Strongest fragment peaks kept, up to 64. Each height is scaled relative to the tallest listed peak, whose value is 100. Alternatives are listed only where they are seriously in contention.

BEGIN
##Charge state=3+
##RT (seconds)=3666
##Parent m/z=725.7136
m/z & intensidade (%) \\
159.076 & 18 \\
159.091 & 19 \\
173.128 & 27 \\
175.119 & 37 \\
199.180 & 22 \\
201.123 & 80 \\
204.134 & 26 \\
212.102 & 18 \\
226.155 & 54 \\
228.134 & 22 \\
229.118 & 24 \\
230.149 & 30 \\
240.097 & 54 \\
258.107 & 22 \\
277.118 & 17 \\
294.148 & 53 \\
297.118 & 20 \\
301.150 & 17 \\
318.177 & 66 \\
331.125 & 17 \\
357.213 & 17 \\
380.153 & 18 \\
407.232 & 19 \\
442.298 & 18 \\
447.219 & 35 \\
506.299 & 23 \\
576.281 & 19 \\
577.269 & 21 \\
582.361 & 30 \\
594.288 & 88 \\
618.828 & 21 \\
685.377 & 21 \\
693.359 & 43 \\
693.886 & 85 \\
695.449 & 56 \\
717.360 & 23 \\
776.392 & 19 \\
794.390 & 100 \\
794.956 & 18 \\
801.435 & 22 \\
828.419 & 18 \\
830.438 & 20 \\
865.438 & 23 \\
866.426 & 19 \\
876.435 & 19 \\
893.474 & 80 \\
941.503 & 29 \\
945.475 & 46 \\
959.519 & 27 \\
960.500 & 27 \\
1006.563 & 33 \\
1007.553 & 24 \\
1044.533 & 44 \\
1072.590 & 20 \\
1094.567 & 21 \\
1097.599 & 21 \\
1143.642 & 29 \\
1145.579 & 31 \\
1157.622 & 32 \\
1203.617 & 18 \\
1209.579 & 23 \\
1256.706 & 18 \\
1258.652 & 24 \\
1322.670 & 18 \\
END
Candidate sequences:
1. EQGTGDPKKDLLVTVFENGK (probable)
Mods: none
Formula: C95H155N25O33
Monoisotopic mass: 2174.1219 Da
Protein's organism: Dreissena polymorpha
Precursor neutral mass: 2174.119 Da
Identified fragments: [(594.288, "y5"), (893.474, "y8"), (318.177, "y3"), (695.449, "int. PKKDLL"), (240.097, "b2-H2O"), (693.359, "y6"), (447.219, "y4"), (1006.563, "y9"), (582.361, "int. PKKDL"), (959.519, "y18++"), (204.134, "y2"), (258.107, "b2"), (577.269, "y5-NH3"), (297.118, "b3-H2O"), (776.392, "y7-H2O"), (576.281, "y5-H2O"), (876.435, "y8-NH3"), (357.213, "int. KDL"), (301.150, "y3-NH3"), (331.125, "int. GTGD")]

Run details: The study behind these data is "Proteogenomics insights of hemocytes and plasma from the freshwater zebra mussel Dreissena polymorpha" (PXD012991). Organism(s): Dreissena polymorpha. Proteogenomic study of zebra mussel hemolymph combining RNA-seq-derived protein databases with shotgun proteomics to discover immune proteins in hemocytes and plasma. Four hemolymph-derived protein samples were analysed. The proteins were cleaved with trypsin. Data acquired on Q Exactive.